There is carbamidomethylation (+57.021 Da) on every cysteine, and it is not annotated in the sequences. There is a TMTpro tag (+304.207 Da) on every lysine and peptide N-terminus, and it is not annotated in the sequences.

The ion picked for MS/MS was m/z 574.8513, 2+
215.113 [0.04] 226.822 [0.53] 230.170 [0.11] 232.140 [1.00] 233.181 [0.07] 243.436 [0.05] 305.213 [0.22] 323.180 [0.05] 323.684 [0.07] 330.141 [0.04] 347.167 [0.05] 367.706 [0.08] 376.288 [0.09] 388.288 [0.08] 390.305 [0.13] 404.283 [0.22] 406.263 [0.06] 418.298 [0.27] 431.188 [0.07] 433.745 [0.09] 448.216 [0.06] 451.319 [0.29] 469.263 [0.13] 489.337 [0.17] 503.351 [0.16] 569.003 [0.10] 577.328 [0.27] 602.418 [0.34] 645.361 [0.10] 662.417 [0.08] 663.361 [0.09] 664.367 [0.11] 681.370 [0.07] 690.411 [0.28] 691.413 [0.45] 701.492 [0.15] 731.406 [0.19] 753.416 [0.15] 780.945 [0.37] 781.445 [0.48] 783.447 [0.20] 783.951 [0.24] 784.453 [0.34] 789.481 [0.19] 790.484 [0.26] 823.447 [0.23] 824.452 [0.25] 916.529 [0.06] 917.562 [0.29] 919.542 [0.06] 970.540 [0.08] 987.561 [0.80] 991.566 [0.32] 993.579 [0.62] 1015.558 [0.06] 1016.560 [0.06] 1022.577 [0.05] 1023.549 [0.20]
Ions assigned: {"y(2)": 232.140, "b(3)": 602.418, "b(6)": 917.562, "b(1)": 418.298, "cleaved tag": 305.213, "y(7)": 731.406, "b(2)": 489.337, "b(4)": 701.492, "a(1)": 390.305, "y(4)-NH3": 431.188, "y(4)": 448.216, "y(3)": 347.167, "y(3)-NH3": 330.141, "y(2)-NH3": 215.113}
Best match: IALVTDGR, probability 99%
PTMs: only the fixed ones
Elemental formula: C44[13C]7H90N12[15N]2O15
Monoisotopic mass: 1147.6886 Da
Precursor error: -0.4 ppm
Explained intensity: 26%
Bonds covered: 6 of 7
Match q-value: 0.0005
Observed mass: 1147.688 Da

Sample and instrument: Proteolysis was carried out with trypsin. Instrument used: Orbitrap Fusion Lumos.